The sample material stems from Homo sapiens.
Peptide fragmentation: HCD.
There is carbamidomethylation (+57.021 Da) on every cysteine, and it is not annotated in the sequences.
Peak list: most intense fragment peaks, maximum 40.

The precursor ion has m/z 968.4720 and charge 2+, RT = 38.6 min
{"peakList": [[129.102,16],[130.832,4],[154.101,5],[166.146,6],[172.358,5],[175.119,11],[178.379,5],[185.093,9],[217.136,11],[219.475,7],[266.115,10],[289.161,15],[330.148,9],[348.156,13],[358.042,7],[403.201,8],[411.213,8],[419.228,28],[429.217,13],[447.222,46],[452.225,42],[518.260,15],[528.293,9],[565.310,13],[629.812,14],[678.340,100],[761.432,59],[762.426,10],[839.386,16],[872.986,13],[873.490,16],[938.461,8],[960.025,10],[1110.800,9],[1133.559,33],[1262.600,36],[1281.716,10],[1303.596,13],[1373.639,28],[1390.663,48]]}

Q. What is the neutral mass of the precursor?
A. 1934.929 Da [(m/z − 1.00728) × 2].

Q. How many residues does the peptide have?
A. Residue count: 16.

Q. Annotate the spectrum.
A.
  175.119 y1 +R
  289.161 y2 +N
  452.225 y3 +Y
  565.310 y4 +I
  761.432 y6 +PV
  1133.559 y9 +ENE
  1262.600 y10 +E
  1390.663 y11 +Q
  1373.639 y11-NH3
  429.217 b4-H2O
  217.136 a2

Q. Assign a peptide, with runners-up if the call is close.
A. MLTTVQEENEPVIYNR - probable

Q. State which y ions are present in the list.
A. y1, y2, y3, y4, y6, y9, y10 and y11.